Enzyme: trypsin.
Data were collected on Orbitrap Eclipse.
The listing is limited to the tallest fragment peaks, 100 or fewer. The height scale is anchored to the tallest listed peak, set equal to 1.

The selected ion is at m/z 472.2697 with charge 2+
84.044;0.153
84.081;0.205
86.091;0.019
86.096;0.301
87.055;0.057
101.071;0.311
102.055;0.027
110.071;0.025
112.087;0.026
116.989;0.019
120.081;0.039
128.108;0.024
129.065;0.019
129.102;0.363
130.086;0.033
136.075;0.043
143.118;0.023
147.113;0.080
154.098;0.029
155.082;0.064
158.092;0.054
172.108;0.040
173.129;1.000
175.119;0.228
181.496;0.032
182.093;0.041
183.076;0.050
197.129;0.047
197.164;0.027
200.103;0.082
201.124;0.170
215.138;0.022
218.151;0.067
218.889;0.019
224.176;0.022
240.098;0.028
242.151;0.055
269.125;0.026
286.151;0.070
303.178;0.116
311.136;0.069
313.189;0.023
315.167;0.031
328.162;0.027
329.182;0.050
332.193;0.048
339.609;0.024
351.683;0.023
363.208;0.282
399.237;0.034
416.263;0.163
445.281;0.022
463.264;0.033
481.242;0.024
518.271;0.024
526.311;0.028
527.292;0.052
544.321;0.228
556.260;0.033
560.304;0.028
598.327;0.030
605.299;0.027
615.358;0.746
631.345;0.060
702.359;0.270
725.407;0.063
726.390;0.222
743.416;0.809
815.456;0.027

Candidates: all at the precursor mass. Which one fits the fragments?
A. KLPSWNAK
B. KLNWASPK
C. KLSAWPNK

The answer is KLPSWNAK, option A.

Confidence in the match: very high, 99%
Fragment matches: y_1 (147.113); y_2 (218.151); y_3 (332.193); y_4 (518.271); y_6 (702.359); y_6^2+ (351.683); b_6 (726.390); y_1-H2O (129.102); y_1-NH3 (130.086); y_2-NH3 (201.124); y_3-NH3 (315.167); b_2-H2O (224.176); p-H2O^2+ (463.264); Imm-K-NH3 (84.081); Imm-L/I (86.096); Imm-N (87.055)